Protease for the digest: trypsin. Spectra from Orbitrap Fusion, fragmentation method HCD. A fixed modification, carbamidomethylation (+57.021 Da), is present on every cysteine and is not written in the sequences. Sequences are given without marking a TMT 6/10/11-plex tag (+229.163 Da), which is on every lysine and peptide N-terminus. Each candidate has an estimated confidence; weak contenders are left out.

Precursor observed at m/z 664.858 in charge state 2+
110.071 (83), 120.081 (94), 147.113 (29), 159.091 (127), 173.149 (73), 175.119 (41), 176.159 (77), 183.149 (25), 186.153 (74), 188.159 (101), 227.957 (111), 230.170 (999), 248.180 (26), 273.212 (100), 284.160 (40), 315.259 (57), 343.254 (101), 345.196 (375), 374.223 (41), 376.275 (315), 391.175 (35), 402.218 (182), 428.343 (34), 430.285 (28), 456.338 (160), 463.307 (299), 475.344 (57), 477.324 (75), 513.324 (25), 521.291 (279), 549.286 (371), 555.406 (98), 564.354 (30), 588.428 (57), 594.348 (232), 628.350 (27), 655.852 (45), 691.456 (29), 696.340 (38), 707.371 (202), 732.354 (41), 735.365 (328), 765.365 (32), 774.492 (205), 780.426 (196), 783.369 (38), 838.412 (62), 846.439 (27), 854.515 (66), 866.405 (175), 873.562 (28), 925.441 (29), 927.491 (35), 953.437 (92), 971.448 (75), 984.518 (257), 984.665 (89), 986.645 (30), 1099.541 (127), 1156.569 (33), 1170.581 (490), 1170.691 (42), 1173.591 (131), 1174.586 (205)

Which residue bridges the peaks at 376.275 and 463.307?
The interval measures 87.032 and matches serine (S), residue mass 87.032.

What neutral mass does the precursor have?
First m/z − 1.00728, then × 2: 1327.701 Da.

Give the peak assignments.
- 376.275: y1 +K
- 463.307: y2 +S
- 594.348: y3 +M
- 780.426: y4 +W
- 927.491: y5 +F
- 984.518: y6 +G
- 345.196: b1 +D
- 402.218: b2 +G
- 549.286: b3 +F
- 735.365: b4 +W
- 866.405: b5 +M
- 953.437: b6 +S
- 374.223: a2
- 521.291: a3
- 707.371: a4
- 838.412: a5
- 925.441: a6
- 655.852: parent-H2O++
- 391.175: GFW internal
- 120.081: immonium F
- 159.091: immonium W
- 230.170: tag ion

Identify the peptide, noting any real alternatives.
DGFWMSK [confident]

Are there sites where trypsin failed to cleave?
There are none.

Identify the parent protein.
Actin-related protein 2 (Arp2, P45888), residues 374 to 380 (other genes whose proteins hold it: 1).

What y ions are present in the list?
y1, y2, y3, y4, y5 and y6.